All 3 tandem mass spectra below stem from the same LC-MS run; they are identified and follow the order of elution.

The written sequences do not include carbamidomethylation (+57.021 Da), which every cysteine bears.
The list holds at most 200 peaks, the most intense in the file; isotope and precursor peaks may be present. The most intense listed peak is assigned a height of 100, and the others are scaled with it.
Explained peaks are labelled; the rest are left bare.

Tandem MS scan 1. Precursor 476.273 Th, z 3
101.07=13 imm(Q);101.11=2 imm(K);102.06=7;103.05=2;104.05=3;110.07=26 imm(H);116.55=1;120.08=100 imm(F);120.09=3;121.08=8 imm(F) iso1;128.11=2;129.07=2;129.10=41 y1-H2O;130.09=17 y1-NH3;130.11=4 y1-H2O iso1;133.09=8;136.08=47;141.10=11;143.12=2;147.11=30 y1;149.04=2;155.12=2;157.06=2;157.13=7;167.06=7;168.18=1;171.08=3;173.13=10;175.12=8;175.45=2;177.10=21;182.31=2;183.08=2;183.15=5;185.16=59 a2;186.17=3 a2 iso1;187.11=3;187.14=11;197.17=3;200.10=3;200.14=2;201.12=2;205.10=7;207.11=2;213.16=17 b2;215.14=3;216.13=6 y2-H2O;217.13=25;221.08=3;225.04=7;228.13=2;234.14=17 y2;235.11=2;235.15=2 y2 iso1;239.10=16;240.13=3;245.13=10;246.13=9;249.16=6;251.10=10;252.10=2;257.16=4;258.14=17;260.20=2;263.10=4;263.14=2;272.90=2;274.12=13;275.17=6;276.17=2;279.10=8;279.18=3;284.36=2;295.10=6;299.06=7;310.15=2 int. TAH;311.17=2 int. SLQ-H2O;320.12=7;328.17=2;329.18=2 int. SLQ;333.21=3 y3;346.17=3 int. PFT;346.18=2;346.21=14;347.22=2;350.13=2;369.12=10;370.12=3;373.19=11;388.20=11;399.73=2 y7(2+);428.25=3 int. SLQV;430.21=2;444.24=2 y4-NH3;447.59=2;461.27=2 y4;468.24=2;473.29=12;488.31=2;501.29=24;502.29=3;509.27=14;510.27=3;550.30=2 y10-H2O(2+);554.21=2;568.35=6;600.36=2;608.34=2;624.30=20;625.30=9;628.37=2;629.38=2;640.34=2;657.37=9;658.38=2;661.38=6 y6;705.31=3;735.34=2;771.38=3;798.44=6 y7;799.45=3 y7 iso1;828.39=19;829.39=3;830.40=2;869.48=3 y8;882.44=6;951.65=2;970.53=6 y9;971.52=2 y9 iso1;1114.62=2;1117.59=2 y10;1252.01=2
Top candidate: VLPFTAHSLQVSK (firm, 99%)
Bonds covered: 10 of 12; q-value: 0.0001; From protein: Uncharacterized MscS family protein jhp_0969 (jhp_0969, Q9ZKG7); Neutral mass: 1425.797 Da
Further peaks fit a co-eluting peptide: KVCLVGFDYAQK, 3+, precursor 476.58. Ions: y2 275.17, y3 346.21, b3 388.20, b4 501.29, y4 509.27, y5 624.30, y7 828.39

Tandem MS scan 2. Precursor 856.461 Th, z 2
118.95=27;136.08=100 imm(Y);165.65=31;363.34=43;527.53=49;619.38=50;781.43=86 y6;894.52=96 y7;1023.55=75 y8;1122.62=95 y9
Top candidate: VGYGNVVEIHLNELR (good, 90%)
Bonds covered: 4 of 14; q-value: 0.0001; Neutral mass: 1710.907 Da

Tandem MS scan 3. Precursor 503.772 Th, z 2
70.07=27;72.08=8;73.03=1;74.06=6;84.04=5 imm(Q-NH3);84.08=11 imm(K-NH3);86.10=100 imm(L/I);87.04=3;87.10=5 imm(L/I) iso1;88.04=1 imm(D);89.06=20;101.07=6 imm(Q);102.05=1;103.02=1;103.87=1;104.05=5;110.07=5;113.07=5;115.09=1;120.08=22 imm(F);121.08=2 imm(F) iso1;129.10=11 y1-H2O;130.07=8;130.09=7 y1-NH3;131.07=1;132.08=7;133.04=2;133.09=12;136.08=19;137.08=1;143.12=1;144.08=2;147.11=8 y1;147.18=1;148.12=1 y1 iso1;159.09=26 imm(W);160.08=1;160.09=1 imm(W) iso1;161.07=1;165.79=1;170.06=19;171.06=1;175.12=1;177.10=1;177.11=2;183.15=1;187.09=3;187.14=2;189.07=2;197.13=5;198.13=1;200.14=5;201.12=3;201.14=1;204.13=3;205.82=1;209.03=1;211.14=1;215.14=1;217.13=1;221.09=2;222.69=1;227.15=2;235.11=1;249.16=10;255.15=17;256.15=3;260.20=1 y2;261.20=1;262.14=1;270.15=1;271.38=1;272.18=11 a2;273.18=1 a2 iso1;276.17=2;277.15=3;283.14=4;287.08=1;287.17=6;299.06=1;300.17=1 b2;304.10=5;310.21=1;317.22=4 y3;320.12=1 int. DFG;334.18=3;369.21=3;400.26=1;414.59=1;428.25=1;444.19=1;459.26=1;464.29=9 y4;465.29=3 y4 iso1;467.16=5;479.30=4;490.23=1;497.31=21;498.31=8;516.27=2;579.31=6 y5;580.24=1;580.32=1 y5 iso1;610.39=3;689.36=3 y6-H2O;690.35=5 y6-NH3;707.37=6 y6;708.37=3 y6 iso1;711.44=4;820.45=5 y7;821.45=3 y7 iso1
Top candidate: WLQDFGLK (firm, 99%)
Bonds covered: 7 of 7; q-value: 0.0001; Neutral mass: 1005.529 Da

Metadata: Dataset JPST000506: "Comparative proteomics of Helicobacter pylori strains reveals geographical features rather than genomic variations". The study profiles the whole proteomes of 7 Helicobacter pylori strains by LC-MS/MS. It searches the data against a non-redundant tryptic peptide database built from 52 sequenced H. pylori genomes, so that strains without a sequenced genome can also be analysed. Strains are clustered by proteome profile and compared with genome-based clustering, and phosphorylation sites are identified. Sample details: organism: Helicobacter pylori. The enzyme used for digestion was trypsin.